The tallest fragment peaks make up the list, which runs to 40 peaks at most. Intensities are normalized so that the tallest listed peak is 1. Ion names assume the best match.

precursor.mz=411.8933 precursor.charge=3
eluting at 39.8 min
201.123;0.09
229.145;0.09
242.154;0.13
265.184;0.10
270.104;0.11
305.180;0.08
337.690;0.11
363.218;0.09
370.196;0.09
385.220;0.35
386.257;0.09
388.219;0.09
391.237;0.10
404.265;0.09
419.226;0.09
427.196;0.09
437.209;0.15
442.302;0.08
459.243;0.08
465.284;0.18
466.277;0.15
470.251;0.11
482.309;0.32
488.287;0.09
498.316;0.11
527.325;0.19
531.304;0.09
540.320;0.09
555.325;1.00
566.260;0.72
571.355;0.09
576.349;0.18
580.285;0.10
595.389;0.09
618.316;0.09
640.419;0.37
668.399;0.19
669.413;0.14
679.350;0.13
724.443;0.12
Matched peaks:
m/z 437.209: y3+ +FDR
m/z 566.260: y4+ +E
m/z 679.350: y5+ +L
m/z 385.220: b3+ +RVE
m/z 555.325: b5+ +LG
m/z 668.399: b6+ +L
m/z 640.419: a6+
Peptide candidates:
1) RVELGLEFDR	90%
Molecular formula: C54H88N16O17
Monoisotopic mass: 1232.6513 Da
Error: +5.5 ppm
Explained intensity: 44%
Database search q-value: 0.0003

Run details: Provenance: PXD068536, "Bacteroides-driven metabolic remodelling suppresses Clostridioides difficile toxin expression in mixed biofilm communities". Sample: Phocaeicola dorei CL02T00C15. Sample details: strain: CL02T00C15; medium: SAB+ broth. Proteins were digested with trypsin. Data acquired on timsTOF Pro.